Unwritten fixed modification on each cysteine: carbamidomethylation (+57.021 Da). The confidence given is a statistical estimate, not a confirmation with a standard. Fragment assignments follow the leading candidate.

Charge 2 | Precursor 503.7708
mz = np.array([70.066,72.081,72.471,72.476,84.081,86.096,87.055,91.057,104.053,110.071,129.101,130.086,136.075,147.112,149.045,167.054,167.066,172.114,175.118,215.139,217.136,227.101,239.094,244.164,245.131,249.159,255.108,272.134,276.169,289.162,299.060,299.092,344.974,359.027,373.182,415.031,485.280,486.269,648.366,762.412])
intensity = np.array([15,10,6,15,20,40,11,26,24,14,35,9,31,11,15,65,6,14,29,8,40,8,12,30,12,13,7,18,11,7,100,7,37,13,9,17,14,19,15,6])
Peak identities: y1 at 147.112; y5 at 648.366; y6 at 762.412; b2 at 245.131; y1-18 at 129.101; y1-17 at 130.086; a2 at 217.136; imm. P at 70.066; imm. K-17 at 84.081; imm. L/I at 86.096; imm. N at 87.055; imm. M at 104.053
Leading candidate: MLNPEFKK
Match confidence: 0.90
Also possible: -
Mods: none; Precursor error: -4.7 ppm; Cleavages seen: 3 of 7; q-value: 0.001; From protein: Transglycosylase SLT domain-containing protein (NITMOv2_0412, A0A0K2G7B5)

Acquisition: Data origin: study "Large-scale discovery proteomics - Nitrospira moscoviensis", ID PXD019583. The sample is from Nitrospira moscoviensis. The sample: run type: fraction series; strain: M-1; genome: NZ_CP011801.1; material: cells; medium: NOB mineral salts medium with nitrite; setting: membrane bioreactor, steady state; extract: soluble protein fraction, high pH reversed-phase fractionated; fraction: high pH fraction 4. Peptides were generated by digestion with trypsin. MS instrument: Q Exactive.